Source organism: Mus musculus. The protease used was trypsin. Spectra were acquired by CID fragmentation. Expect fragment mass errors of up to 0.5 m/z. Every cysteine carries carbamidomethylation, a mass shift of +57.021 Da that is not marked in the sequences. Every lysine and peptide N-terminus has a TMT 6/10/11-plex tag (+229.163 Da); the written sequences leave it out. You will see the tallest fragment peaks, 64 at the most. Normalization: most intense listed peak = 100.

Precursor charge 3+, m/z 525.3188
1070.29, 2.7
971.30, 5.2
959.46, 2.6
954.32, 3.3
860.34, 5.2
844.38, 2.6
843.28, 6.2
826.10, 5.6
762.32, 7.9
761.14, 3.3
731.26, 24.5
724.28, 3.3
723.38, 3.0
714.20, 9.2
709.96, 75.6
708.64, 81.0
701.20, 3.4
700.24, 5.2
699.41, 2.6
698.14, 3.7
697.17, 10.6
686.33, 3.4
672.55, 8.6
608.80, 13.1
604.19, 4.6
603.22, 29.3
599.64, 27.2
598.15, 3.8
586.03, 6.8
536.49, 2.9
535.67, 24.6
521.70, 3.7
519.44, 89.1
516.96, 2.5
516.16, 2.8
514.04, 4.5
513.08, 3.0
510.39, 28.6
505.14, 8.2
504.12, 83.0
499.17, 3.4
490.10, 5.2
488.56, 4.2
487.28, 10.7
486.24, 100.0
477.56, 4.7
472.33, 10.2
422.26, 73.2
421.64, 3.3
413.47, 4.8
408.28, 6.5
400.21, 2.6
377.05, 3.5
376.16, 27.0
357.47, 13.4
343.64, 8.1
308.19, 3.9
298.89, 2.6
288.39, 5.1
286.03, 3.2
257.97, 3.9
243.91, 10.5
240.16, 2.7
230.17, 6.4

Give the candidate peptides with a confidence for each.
{"RQTVEQVQK": "99%"}

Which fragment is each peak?
376.16 is y1 | 377.05 is y1 isotope | 422.26 is b5++ | 486.24 is b6++ or a2 | 504.12 is y2 | 505.14 is y2 isotope | 519.44 is prec-H2O+++ | 535.67 is b7++ | 598.15 is b3-NH3 | 599.64 is b8++ | 603.22 is y3 | 604.19 is y3 isotope | 714.20 is b4 | 731.26 is y4 | 843.28 is b5 | 844.38 is b5 isotope | 860.34 is y5 | 954.32 is b6-NH3 | 959.46 is y6 | 971.30 is b6

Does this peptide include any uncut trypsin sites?
Yes, 1: after R1.

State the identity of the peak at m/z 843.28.
m/z 843.28 corresponds to b5, i.e. the first 5 residues (RQTVE), charge 1+.

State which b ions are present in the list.
b4, b5, b6, b7 and b8.